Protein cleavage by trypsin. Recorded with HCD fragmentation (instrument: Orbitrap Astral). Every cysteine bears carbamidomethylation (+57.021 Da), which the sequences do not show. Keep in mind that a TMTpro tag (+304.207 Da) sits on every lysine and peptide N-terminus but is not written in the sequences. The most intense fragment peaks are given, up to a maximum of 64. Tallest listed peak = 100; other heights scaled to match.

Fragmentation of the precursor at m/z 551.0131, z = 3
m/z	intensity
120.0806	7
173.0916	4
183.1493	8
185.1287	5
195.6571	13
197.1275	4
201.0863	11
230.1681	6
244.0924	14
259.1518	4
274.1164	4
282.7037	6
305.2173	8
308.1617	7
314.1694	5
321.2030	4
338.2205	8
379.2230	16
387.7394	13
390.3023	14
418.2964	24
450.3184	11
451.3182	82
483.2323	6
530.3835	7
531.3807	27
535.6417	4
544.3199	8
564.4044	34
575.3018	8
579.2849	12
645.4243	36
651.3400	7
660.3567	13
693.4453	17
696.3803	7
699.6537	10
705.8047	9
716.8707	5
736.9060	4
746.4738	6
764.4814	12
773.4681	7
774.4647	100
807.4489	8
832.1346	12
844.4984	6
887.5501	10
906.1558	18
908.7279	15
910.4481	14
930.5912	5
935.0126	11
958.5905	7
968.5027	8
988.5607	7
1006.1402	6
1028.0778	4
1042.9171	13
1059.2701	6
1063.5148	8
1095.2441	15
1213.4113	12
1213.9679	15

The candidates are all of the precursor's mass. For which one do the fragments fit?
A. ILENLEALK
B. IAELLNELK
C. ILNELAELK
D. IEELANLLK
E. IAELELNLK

Chosen: C (ILNELAELK). Number of matched b and y ions: 8 for A, 6 for B, 11 for C, 4 for D and 4 for E.

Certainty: very strong
Annotated peaks:
- 451.32: y1
- 564.40: y2
- 282.70: y2²⁺
- 693.45: y3
- 764.48: y4
- 418.30: b1
- 531.38: b2
- 645.42: b3
- 774.46: b4
- 887.55: b5
- 958.59: b6
- 338.22: y3-H2O²⁺
- 746.47: y4-H2O
- 390.30: a1
- 930.59: a6
- 173.09: AE-CO internal
- 185.13: LA internal
- 201.09: AE internal
- 244.09: NE internal
- 314.17: ELA internal